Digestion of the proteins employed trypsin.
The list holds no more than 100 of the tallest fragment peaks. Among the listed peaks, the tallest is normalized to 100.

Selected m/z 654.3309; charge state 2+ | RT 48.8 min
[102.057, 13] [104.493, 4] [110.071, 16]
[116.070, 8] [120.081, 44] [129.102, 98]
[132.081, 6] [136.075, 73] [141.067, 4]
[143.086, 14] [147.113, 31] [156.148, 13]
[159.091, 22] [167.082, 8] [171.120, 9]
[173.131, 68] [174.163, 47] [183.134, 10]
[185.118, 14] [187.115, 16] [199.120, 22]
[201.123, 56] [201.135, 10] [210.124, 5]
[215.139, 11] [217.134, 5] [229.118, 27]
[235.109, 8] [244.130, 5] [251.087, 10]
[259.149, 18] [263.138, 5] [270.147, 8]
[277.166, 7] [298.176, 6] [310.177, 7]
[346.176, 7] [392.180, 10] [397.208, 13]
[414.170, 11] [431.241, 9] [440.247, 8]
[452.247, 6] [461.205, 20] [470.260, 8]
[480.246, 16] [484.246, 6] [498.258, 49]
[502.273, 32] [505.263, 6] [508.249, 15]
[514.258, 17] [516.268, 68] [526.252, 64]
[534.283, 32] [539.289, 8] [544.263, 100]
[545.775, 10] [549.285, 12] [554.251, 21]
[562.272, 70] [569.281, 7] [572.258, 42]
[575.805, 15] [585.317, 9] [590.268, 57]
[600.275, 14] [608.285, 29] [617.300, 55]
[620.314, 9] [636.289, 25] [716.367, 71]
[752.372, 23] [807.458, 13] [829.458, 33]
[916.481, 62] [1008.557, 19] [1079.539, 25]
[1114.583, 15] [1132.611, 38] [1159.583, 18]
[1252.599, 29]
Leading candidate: DLYSLVDAANAR
How sure: confident, 99%
Mods: none | Chemical formula: C56H90N16O20 | Theoretical neutral mass: 1306.6517 Da | Backbone bonds with an ion: 7 of 11 | Order taken from the database: D1-L2, A9-R12
Peak identities: 136.075 = imm. Y, 201.123 = a2, 229.118 = b2, 392.180 = b3, 431.241 = y4, 461.205 = b4-18, 502.273 = y5, 600.275 = y6-17, 617.300 = y6, 716.367 = y7, 829.458 = y8, 916.481 = y9, 1079.539 = y10